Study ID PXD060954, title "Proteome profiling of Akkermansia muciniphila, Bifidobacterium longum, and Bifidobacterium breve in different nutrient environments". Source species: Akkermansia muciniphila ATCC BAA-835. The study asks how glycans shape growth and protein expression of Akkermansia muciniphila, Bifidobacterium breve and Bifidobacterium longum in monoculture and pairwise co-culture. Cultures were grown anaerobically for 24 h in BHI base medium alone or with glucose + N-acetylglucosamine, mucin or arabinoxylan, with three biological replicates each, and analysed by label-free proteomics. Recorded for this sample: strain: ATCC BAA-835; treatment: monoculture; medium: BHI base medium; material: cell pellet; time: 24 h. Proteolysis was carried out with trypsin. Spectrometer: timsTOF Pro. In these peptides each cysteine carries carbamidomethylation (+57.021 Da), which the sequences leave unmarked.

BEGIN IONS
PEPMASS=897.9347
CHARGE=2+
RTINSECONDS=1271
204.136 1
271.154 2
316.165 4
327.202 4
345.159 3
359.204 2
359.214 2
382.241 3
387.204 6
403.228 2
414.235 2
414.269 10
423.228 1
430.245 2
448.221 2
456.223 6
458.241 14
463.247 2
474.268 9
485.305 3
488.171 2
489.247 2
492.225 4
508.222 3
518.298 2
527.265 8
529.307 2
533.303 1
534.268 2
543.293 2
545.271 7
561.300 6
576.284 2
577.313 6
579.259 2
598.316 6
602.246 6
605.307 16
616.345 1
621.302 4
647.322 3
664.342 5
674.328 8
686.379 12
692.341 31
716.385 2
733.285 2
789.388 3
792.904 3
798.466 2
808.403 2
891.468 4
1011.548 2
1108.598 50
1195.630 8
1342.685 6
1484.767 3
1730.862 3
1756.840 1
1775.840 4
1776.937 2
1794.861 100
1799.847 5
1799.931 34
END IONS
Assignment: PEDM(ox)LMTYEALAPLGK 60%
Observed mass: 1793.855 Da
Matched peaks: 204.136 [y2+], 414.269 [y4+], 485.305 [y5+], 602.246 [b5+], 733.285 [b6+], 798.466 [y8+], 1794.861 [p+]